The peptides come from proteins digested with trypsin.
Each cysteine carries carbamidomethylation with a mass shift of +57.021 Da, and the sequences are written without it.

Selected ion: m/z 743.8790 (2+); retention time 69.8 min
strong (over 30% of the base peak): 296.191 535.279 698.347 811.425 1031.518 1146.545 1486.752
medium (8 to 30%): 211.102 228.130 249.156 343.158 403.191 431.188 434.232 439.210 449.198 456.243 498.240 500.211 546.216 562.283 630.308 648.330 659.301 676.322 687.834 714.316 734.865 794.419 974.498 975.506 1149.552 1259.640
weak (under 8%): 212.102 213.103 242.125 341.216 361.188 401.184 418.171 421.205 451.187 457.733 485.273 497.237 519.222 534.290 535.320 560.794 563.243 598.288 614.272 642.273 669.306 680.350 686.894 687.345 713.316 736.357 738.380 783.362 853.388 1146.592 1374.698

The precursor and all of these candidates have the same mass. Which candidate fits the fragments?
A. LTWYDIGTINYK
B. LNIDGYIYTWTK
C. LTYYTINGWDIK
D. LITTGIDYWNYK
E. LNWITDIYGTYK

It's B: LNIDGYIYTWTK. b and y ions matched: 1 for A, 14 for B, 1 for C, 1 for D and 4 for E.

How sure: secure, 99%
What each peak is:
211.102,b2-NH3
228.130,b2
341.216,b3
343.158,int NID
434.232,y3
439.210,b4-NH3
449.198,int IDGY
456.243,b4
497.237,int GYIY
535.279,y4
630.308,y10^2
648.330,a6
659.301,b6-NH3
676.322,b6
680.350,y5-H2O
687.345,y11^2
698.347,y5
734.865,parent-H2O^2
794.419,y6-NH3
811.425,y6
974.498,y7
975.506,y7 M+1
1031.518,y8
1146.545,y9
1259.640,y10
1486.752,parent